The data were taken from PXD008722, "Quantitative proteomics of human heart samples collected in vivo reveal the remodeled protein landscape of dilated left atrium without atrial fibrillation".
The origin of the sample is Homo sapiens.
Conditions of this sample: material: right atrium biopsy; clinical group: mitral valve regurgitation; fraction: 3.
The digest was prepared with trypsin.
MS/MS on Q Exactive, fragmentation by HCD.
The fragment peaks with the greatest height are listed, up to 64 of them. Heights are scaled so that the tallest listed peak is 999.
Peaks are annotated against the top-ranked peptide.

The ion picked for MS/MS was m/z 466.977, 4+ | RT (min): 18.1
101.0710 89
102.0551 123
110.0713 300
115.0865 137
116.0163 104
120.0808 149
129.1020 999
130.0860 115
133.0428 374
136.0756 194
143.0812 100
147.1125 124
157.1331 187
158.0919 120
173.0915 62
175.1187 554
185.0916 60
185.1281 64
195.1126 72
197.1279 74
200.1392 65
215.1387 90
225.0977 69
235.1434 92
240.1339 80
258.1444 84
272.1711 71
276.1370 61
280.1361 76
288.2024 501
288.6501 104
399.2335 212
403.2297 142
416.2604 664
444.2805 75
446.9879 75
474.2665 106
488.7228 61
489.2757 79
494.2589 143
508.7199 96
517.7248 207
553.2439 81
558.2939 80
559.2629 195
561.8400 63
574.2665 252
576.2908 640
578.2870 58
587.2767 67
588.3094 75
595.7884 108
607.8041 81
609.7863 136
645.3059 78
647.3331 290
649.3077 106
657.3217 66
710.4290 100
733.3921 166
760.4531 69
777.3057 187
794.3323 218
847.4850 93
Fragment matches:
  175.1187 y(1)
  288.2024 y(2)
  416.2604 y(3)
  576.2908 y(4)
  288.6501 y(4)^2
  647.3331 y(5)
  276.1370 b(2)
  777.3057 b(6)
  517.7248 b(8)^2
  574.2665 b(9)^2
  609.7863 b(10)^2
  645.3059 b(11)^2
  158.0919 y(1)-NH3
  399.2335 y(3)-NH3
  559.2629 y(4)-NH3
  280.1361 y(4)-NH3^2
  508.7199 b(8)-H2O^2
  115.0865 int AA-CO
  143.0812 int AA
  157.1331 int LA-CO
  185.1281 int LA
  240.1339 int EK-H2O
  258.1444 int EK
  101.0710 imm Q
  102.0551 imm E
  133.0428 imm C(cam)
Plausible peptides: {"KM(+15.99)EENEKELAAC(+57.02)QLR": "99%"}
Mods: oxidation on M2 and carbamidomethylation on C12; Chemical formula: C75H129N23O28S2; Matched intensity: 54%; Bonds covered: 9 of 14; From protein: Kinesin-1 heavy chain (KIF5B, P33176); Position in protein: 621-635; Taxon: Homo sapiens; Order taken from the database: K1-M2, E3-E6, K7-E8